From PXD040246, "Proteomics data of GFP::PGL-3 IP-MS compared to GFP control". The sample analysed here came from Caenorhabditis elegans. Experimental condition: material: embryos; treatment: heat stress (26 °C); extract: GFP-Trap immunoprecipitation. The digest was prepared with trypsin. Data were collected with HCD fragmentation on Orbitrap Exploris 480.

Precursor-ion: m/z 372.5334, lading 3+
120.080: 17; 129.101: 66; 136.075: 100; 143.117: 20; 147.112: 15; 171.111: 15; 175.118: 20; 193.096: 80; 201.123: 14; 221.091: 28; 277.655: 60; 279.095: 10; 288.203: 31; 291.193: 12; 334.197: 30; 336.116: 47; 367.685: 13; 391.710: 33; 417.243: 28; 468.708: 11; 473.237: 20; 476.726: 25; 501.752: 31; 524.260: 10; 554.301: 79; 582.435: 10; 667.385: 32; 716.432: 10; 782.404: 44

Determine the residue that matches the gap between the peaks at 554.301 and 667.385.
Taking the difference yields 113.084, in agreement with leucine or isoleucine (L/I), residue mass 113.084.

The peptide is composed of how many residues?
9 residues in total.

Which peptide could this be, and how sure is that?
LGYDIHELR (prob. 99%)

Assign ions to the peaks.
136.075 immonium Y | 193.096 int GY-CO | 554.301 y4 | 277.655 y4(2+) | 336.116 int GYD | 782.404 y6 | 391.710 y6(2+) | 667.385 y5 | 501.752 y8(2+) | 288.203 y2 | 334.197 y5(2+) | 221.091 int GY | 417.243 y3 | 473.237 y7(2+) | 143.117 a2 | 175.118 y1 | 171.111 b2 | 279.095 int YD

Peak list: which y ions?
y1, y2, y3, y4, y5, y6, y7 and y8.

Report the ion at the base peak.
m/z 136.075 is labelled immonium Y, which refers to the immonium ion of tyrosine.